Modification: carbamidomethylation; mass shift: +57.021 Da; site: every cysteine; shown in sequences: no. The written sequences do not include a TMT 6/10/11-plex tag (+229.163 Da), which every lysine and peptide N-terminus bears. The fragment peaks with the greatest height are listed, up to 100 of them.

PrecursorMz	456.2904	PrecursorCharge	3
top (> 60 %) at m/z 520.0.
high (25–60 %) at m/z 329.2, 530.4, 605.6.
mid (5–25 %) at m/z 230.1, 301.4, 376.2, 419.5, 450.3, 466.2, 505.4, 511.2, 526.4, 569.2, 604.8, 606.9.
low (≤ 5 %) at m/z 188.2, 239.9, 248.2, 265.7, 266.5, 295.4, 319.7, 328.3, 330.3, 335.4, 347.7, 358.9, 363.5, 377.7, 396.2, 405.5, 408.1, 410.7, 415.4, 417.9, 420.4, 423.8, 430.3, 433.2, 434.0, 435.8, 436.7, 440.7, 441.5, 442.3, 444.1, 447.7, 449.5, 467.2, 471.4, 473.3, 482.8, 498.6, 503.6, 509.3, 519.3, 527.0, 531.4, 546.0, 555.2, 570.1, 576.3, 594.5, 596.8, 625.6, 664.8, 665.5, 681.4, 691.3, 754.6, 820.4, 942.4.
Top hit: VPPASRPGK (98%)
Mods: only the fixed ones
Calculated mass: 1365.8498 Da
Bonds covered: 7 of 8
Protein: Condensin complex subunit 2 (Ncaph, Q8C156)
Position in protein: 30-38
Protein's organism: Mus musculus
Residues whose order the peaks leave open: P3-A4
Ions assigned: y1 +K = 376.2; y2 +G = 433.2; y3 +P = 530.4; y3++ = 265.7; y7++ = 471.4; y8++ +P = 520.0; b1 +V = 329.2; b4 +PPA = 594.5; b5 +S = 681.4; b6++ +R = 419.5; b3-H2O = 505.4; a1 = 301.4; y8-H2O++ or y8-NH3++ = 511.2; parent-H2O+++ = 450.3; y2 M+1 = 434.0; y3 M+1 = 531.4

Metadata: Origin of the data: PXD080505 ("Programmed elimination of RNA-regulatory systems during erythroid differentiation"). Organisms in this study: Homo sapiens and Mus musculus. Recorded for this sample: material: sorted blood reticulocytes; method: TMT multiplexed, SPS-MS3 with FAIMS; fraction: BPRP fraction 11. Digest: trypsin. The technique used to fragment the peptides was CID. MS2 resolution: low (0.5 m/z tolerance).